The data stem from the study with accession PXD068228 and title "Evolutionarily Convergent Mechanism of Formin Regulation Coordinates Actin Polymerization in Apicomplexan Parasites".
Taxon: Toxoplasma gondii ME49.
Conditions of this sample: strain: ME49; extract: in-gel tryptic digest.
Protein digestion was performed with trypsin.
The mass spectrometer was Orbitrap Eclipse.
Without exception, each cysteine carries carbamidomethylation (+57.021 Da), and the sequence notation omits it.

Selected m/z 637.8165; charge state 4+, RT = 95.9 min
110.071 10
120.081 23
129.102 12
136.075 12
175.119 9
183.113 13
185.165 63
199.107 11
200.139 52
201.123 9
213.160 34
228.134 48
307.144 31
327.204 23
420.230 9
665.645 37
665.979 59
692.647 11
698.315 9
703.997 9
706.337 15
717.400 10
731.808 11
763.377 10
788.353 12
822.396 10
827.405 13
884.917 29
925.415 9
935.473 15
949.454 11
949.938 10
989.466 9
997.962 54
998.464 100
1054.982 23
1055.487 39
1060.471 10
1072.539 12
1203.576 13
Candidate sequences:
1. VLNINPEDELAHMHLCELLCK, probability 0.99
Molecular formula: C109H178N30O34S3
Calculated mass: 2547.2284 Da
Intensity explained: 79%
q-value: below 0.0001
Protein: Tetratricopeptide repeat-containing protein (TGME49_278630, S8EWB4)
Species: Toxoplasma gondii
Measured neutral mass: 2547.237 Da
Residues the ladder does not order: V1-L2, P6-E7, E9-L10, A11-H12, C16-L18, C20-K21
Fragment ions: 307.144 [y2] | 420.230 [y3] | 822.396 [y6] | 935.473 [y7] | 1072.539 [y8] | 1203.576 [y9] | 706.337 [y11^2+] | 827.405 [y13^2+] | 884.917 [y14^2+] | 997.962 [y16^2+] | 665.645 [y16^3+] | 1054.982 [y17^2+] | 213.160 [b2] | 327.204 [b3] | 129.102 [y1-H2O] | 1055.487 [y8-NH3] | 989.466 [y16-NH3^2+] | 185.165 [a2] | 200.139 [int LN-CO] | 228.134 [int LN] | 110.071 [Imm-H] | 665.979 [y16^3+ isotope] | 998.464 [y16^2+ isotope]